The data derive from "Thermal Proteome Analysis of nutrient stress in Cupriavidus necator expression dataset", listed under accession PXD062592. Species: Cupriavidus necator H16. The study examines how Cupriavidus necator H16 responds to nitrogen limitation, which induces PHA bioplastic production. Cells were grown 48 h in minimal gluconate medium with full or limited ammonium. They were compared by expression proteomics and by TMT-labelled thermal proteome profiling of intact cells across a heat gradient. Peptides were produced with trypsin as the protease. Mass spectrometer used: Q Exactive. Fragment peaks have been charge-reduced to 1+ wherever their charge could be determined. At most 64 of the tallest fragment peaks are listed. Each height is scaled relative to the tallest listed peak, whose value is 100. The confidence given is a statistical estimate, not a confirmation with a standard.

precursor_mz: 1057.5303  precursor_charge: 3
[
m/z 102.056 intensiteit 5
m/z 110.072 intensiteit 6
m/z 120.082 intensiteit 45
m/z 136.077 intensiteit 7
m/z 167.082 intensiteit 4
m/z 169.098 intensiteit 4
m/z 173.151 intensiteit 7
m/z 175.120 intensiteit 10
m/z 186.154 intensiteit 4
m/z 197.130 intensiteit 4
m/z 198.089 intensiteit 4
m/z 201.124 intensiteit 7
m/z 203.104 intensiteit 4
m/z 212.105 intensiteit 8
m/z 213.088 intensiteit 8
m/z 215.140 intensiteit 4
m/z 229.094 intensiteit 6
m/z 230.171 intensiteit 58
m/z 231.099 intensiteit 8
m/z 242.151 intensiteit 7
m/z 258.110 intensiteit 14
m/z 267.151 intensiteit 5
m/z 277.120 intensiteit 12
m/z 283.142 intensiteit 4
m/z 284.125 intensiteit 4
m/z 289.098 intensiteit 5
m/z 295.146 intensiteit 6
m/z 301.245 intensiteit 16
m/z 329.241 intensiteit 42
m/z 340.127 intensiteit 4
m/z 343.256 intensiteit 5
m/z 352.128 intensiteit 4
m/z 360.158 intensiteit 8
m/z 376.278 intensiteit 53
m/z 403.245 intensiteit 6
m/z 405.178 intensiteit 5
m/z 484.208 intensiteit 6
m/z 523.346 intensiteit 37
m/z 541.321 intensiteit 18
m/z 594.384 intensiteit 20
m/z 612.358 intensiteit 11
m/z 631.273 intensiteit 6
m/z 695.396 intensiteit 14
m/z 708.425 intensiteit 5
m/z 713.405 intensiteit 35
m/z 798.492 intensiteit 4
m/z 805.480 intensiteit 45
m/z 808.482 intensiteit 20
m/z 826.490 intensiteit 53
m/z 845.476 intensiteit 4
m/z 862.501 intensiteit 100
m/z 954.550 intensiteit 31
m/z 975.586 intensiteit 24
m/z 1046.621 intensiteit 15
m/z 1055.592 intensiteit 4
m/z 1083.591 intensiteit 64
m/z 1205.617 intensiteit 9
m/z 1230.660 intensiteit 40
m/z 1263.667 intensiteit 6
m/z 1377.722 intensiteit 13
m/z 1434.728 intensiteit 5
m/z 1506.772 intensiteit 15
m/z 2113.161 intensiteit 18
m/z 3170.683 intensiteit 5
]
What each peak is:
- E immonium, 102.056
- F immonium, 120.082
- internal-TL-H2O, 197.130
- internal-ET-CO, 203.104
- internal-PN, 212.105
- internal-PD, 213.088
- internal-TL, 215.140
- internal-GNG, 229.094
- tag ion, 230.171
- internal-ET, 231.099
- internal-LQ, 242.151
- internal-QE, 258.110
- internal-FF-CO, 267.151
- internal-EF, 277.120
- internal-PNA, 283.142
- internal-PDA, 284.125
- internal-GC(+57.02)A, 289.098
- internal-FF, 295.146
- a1+, 301.245
- b1+, 329.241
- y1+, 376.278
- y5++, 403.245
- internal-QEF, 405.178
- y2+, 523.346
- b3+, 541.321
- y3+, 594.384
- b4+, 612.358
- b5-H2O+, 695.396
- y4+, 708.425
- b5+, 713.405
- a6+, 798.492
- y5+, 805.480
- b6-H2O+, 808.482
- b6+, 826.490
- y6-NH3+, 845.476
- y6+, 862.501
- b7+, 954.550
- y7+, 975.586
- y8+, 1046.621
- a8+, 1055.592
- b8+, 1083.591
- b9+, 1230.660
- y10+, 1263.667
- b10+, 1377.722
- b11+, 1506.772
Leading candidate: (+229.16)-VPDATLQEFFETEGNGC(+57.02)ALGPNAFK(+229.16) - 99%
PTMs: a TMT 6/10/11-plex tag on the N-terminus, carbamidomethylation on C17 and a TMT 6/10/11-plex tag on K25
Chemical formula: C136[13C]8H218N32[15N]2O44S
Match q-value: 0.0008
Source protein: Glutathione-dependent peroxiredoxin (H16_A3267, Q0K6N0)
Residues: 8-32
Observed mass: 3169.569 Da